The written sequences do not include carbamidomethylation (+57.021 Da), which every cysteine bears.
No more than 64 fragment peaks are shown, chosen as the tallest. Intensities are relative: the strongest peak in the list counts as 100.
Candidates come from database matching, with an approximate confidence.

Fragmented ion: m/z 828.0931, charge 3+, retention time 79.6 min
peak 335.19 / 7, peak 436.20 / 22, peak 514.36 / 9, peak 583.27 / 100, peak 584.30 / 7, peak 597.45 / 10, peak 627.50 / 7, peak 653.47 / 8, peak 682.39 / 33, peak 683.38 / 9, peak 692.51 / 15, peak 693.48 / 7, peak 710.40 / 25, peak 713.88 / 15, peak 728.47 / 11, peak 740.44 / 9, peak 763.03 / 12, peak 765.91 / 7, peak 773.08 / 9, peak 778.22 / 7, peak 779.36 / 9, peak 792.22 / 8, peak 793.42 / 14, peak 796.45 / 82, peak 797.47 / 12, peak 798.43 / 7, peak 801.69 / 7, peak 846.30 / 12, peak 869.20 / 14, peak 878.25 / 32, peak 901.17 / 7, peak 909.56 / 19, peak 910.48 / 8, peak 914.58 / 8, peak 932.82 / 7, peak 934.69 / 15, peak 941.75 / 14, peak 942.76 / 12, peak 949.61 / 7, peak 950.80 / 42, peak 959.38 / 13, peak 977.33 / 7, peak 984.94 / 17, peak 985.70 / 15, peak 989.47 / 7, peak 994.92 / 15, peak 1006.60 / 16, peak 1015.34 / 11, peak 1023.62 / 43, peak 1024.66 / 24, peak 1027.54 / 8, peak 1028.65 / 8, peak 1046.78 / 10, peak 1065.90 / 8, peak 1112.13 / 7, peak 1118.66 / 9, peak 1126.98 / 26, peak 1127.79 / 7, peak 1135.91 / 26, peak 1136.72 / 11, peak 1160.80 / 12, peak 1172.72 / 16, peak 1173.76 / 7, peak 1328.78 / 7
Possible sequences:
1. VISTLTITESDWLNLNVFTCR	very strong
PTMs: only the fixed ones
Molecular formula: C110H176N28O35S
Monoisotopic mass: 2481.2574 Da
Precursor error: +0.0 ppm
Intensity explained: 64%
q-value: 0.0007
Precursor neutral mass: 2481.257 Da
Order taken from the database: V1-I2, S3-L5, T8-E9, S10-D11, W12-L13, C20-R21
Matched peaks: y2+ at 335.19 | y3+ at 436.20 | b5+ at 514.36 | y4+ at 583.27 | y4+ isotope at 584.30 | b6-H2O+ at 597.45 | y5+ at 682.39 | y5+ isotope at 683.38 | y11-H2O++ or b7-H2O+ at 710.40 | b7+ at 728.47 | y12++ at 763.03 | y6-NH3+ at 779.36 | y6+ at 796.45 | y6+ isotope at 797.47 | y14++ at 878.25 | b16++ at 901.17 | y7+ at 909.56 | y7+ isotope at 910.48 | y15++ at 934.69 | b17-H2O++ at 941.75 | b17++ at 950.80 | y16++ at 984.94 | y8-NH3+ at 1006.60 | y8+ at 1023.62 | y8+ isotope at 1024.66 | y9-H2O+ at 1118.66 | y19++ at 1135.91 | b11+ at 1160.80 | b12-H2O+ at 1328.78

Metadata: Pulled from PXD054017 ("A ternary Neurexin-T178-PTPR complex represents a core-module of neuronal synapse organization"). Organisms in this study: Mus musculus and Rattus norvegicus. Conditions of this sample: material: brain membrane fraction; treatment: affinity purification with anti-GRM4; method: Orbitrap Elite, CID top10. The protein sample was treated with trypsin for digestion. For these spectra the fragmentation method was CID. Fragment tolerance: 0.5 m/z.